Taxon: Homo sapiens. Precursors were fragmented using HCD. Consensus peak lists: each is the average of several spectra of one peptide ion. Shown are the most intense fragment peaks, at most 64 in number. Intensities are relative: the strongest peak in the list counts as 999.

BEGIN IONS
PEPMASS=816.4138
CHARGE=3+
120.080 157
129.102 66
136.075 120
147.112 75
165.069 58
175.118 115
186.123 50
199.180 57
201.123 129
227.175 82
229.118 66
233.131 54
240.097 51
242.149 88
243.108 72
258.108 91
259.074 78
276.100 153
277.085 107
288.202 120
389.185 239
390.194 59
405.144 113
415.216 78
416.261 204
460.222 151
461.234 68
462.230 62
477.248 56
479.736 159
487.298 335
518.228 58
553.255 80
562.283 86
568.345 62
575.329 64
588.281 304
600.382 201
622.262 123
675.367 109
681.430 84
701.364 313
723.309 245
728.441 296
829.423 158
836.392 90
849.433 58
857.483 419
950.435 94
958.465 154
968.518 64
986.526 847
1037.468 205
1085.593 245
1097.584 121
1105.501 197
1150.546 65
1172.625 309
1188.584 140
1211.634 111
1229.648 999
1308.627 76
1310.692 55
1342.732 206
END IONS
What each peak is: 175.12 is y1 | 288.20 is y2 | 416.26 is y3 | 487.30 is y4 | 600.38 is y5 | 728.44 is y6 | 857.48 is y7 | 986.53 is y8 | 1085.59 is y9 | 1172.63 is y10 | 1229.65 is y11 | 1342.73 is y12 | 276.10 is b2 | 389.19 is b3 | 460.22 is b4 | 588.28 is b5 | 701.36 is b6 | 829.42 is b7 | 958.47 is b8 | 1105.50 is b9 | 968.52 is y8-H2O | 1211.63 is y11-H2O | 259.07 is b2-NH3 | 201.12 is internal-VE-CO | 229.12 is internal-VE | 240.10 is internal-QE-H2O | 242.15 is internal-QL | 258.11 is internal-QE | 277.09 is internal-EM[Oxidation] | 405.14 is internal-QEM[Oxidation] | 518.23 is internal-IQEM[Oxidation] | 390.19 is b3 M+1
Best candidate: M[Oxidation]QLAQIQEM[Oxidation]IGSVEEQLAQLR [very high]
Modified residues: oxidation on M1 and oxidation on M9; Elemental formula: C102H175N29O36S2; Protein match: Keratin, type I cytoskeletal 14 (KRT14, P02533); Protein positions: 368-388; Protein's organism: Homo sapiens; Order not shown by the fragments: M1-Q2